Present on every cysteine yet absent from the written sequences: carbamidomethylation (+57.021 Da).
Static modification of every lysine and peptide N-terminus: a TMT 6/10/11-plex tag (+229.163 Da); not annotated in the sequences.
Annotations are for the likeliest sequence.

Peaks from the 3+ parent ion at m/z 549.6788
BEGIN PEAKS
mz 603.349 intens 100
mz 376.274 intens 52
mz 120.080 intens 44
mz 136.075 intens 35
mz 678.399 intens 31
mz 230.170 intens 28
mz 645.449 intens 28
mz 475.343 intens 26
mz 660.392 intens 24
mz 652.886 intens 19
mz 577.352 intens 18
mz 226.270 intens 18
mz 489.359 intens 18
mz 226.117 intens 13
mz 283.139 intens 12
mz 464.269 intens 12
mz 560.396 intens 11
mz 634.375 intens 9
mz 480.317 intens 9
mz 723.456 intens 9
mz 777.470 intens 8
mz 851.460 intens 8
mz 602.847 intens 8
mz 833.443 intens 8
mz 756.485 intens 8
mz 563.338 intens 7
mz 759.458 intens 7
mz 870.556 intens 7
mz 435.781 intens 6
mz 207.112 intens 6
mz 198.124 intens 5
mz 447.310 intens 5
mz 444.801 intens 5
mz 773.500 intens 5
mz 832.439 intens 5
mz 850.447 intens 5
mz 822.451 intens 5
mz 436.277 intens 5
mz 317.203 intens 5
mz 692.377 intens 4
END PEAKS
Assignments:
y1+ +K: 376.274
y2+ +V: 475.343
y4+ +GL: 645.449
y5+ +Q: 773.500
y6+ +P: 870.556
y6++: 435.781
b1+ +S: 317.203
b2+ +F: 464.269
b3+ +L: 577.352
b4+ +T: 678.399
b5+ +V: 777.470
y5-NH3+: 756.485
b4-H2O+: 660.392
b5-H2O+: 759.458
a2+: 436.277
int. PQ-CO: 198.124
int. PQ: 226.117
int. PQG: 283.139
immonium F: 120.080
intact tag: 230.170
Best match: SFLTVPQGLVK 99%
Precursor mass error: -1.6 ppm; Share of listed intensity explained: 54%; Cleavages seen: 9 of 10; Organism: Homo sapiens; Measured neutral mass: 1646.015 Da; Order taken from the database: G8-L9

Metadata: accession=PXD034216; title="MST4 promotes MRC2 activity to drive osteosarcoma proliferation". Biological source: Homo sapiens. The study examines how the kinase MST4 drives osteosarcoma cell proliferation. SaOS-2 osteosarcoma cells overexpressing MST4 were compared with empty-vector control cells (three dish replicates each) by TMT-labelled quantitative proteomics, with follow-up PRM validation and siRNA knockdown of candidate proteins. Recorded for this sample: strain: SaOS-2; material: osteosarcoma cells; tmt mix: MST4 overexpression and empty vector control, three replicates each. Proteolytic enzyme: trypsin. The peptide ions were fragmented by HCD; the mass spectrometer was Orbitrap Fusion.